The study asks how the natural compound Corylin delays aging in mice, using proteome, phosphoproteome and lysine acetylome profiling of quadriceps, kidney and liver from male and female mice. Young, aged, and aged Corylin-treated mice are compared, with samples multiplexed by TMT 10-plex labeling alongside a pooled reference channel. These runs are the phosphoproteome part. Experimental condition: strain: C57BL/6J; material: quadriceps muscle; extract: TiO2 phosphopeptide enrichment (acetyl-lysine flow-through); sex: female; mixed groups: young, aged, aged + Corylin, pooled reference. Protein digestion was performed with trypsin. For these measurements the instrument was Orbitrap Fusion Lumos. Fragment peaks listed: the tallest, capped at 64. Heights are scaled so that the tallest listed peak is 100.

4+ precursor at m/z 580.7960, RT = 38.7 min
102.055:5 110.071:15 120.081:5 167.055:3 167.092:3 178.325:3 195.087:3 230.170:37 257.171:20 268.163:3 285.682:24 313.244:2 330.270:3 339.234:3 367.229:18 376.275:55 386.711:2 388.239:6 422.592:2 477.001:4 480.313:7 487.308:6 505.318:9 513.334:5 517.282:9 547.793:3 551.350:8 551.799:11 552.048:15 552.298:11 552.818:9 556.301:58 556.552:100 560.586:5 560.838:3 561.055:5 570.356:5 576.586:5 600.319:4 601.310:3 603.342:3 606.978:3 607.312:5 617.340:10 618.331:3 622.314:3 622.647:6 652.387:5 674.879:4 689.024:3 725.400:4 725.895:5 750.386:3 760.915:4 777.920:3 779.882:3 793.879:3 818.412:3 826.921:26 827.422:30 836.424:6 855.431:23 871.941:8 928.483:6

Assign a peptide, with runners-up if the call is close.
(+229.16)-HLALS(+79.97)NNFRGESDGHK(+229.16)
Estimated confidence: 0.95
Competing matches: -

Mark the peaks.
y1: 376.275
y2: 513.334
y2++: 257.171
y3: 570.356
y3++: 285.682
y5++: 386.711
b1: 367.229
b2: 480.313
b3: 551.350
y12-H3PO4++: 779.882
y13-H3PO4++: 836.424
y14-H3PO4++: 871.941
y15-H3PO4++: 928.483
b11-H3PO4++: 725.895
b13-H3PO4++: 826.921
b14-H3PO4++: 855.431
a1: 339.234
precursor-H3PO4++++: 556.301
int. GH-CO: 167.092
int. GH: 195.087
E immonium: 102.055
H immonium: 110.071
F immonium: 120.081
tag ion: 230.170
precursor-H3PO4++++ 13C: 556.552
b13-H3PO4++ 13C: 827.422

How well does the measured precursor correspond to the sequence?
The theoretical value, m/z 580.7954, yields a relative error of +0.9 ppm.

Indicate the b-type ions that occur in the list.
b1, b2 and b3.

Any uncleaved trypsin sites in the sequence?
1 altogether: after R9.